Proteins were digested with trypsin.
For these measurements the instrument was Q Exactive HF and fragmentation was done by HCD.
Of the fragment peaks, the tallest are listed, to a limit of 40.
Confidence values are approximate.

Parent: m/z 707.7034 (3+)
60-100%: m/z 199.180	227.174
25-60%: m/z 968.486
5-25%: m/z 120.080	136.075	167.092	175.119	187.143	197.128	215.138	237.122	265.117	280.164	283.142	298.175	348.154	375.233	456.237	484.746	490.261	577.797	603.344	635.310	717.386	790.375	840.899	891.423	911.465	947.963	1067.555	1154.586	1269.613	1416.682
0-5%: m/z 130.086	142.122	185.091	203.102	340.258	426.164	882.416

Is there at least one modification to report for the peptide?
Yes: carbamidomethylation on H12.

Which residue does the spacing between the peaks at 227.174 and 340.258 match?
The two peaks differ by 113.084; this matches leucine or isoleucine (L/I), residue mass 113.084.

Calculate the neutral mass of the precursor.
Result 2120.088 Da; calc: (m/z − 1.00728) × 3.

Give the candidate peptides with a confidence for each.
LLLTTYFDSVGH(cam)NLDTVR (prob. 0.90)

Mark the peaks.
120.080 imm F; 136.075 imm Y; 175.119 y1; 185.091 int TT-H2O; 187.143 int LT-CO; 197.128 int LT-H2O; 199.180 a2; 203.102 int TT; 215.138 int LT; 227.174 b2; 237.122 y4-NH3++; 265.117 int TY; 340.258 b3; 375.233 y3; 426.164 int YFD; 456.237 y7++; 484.746 y8++; 490.261 y4; 577.797 y10++; 603.344 y5; 635.310 y11++; 717.386 y6; 790.375 y13++; 840.899 y14++; 882.416 y15-H2O++; 891.423 y15++; 911.465 y7; 947.963 y16++; 968.486 y8; 1067.555 y9; 1154.586 y10; 1269.613 y11; 1416.682 y12

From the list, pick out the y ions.
y1, y3, y4, y5, y6, y7, y8, y9, y10, y11, y12, y13, y14, y15 and y16.

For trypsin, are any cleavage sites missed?
No site was missed.

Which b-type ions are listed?
b2 and b3.